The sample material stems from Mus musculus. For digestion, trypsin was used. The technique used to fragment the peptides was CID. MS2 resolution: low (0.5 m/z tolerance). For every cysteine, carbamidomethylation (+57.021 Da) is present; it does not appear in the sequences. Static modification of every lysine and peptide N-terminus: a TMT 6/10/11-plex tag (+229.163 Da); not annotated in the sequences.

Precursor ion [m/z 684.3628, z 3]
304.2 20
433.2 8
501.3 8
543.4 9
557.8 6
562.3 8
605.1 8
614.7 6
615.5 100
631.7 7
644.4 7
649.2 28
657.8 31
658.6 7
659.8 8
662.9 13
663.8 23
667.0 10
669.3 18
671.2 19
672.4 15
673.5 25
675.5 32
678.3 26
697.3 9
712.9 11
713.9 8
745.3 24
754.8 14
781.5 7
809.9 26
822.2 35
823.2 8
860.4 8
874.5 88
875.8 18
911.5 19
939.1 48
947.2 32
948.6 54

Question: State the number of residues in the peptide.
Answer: A total of 13 residues.

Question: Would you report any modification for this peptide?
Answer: No, there is none to report.

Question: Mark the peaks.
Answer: y(2) +ER = 304.2 | y(3) +E = 433.2 | y(4) +E = 562.3 | y(6) +ME = 822.2 | y(10)^2 = 754.8 | b(3) +ALE = 543.4 | b(4) +T = 644.4 | b(5)^2 +K = 501.3 | b(6)^2 +L = 557.8 | b(7)^2 +D = 615.5 | b(9)^2 +ME = 745.3 | b(10)^2 +E = 809.9 | b(11)^2 +E = 874.5 | b(12)^2 +E = 939.1 | y(6) M+1 = 823.2

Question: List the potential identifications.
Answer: ALETKLDMEEEER
How sure: high

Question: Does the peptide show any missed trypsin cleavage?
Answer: n = 1; after K5.

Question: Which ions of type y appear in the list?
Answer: y2, y3, y4, y6 and y10.